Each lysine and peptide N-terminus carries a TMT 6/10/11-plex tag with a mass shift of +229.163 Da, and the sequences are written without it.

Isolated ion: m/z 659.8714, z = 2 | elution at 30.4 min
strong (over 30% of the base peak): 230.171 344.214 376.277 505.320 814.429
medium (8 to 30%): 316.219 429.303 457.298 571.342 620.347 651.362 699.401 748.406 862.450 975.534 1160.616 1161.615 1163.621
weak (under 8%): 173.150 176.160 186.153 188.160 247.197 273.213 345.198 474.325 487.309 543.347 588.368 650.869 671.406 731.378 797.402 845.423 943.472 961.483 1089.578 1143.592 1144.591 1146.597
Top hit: NLNQDEK (confident, 99%)
Mods: only the fixed ones
Theoretical neutral mass: 1317.7294 Da
Precursor mass error: -0.9 ppm
Intensity explained: 79%
Backbone bonds with an ion: 6 of 6
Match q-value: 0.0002
Residues the ladder does not order: none
Fragment assignments: intact tag (230.171), a1 (316.219), b1 (344.214), y1 (376.277), a2 (429.303), b2 (457.298), y2-H2O (487.309), y2 (505.320), a3 (543.347), b3 (571.342), y3 (620.347), precursor-H2O++ (650.869), precursor-NH3++ (651.362), a4 (671.406), b4 (699.401), y4-NH3 (731.378), y4 (748.406), b5-NH3 (797.402), b5 (814.429), y5-NH3 (845.423), y5 (862.450), b6 (943.472), y6 (975.534)

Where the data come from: Source species: Drosophila melanogaster. Experimental condition: run type: fraction series; strain: w1118; material: thorax (skeletal muscle), male; mixed conditions: age 1 week and 8 weeks; fraction: 8. Proteolysis: trypsin. Tandem mass spectra were obtained on Orbitrap Fusion by means of HCD fragmentation.